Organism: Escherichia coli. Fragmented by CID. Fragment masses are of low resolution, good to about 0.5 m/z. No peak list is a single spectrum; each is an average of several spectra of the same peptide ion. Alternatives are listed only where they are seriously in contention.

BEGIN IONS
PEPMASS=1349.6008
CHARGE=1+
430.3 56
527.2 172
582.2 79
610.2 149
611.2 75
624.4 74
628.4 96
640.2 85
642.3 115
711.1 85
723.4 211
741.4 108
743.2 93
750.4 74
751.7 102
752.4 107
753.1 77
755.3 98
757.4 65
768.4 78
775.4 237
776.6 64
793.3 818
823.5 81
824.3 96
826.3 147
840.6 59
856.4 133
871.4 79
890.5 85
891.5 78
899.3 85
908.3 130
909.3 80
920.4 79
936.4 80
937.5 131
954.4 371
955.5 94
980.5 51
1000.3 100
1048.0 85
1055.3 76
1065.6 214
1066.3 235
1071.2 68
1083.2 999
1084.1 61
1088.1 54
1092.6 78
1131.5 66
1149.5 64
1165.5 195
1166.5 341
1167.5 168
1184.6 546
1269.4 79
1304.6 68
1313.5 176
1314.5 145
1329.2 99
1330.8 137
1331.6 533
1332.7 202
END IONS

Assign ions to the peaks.
793.3: y6+, 908.3: y7+ +D, 1165.5: y9+ +EQ, 954.4: b8+, 1184.6: b10+ +ET, 775.4: y6-H2O+, 750.4: b7-H2O+, 936.4: b8-H2O+, 1166.5: b10-H2O+, 1331.6: prec-H2O+, 776.6: y6-H2O+ isotope, 909.3: y7+ isotope, 955.5: b8+ isotope, 1167.5: b10-H2O+ isotope

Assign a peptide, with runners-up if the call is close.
{"IAEQDPNWETF": "99%"}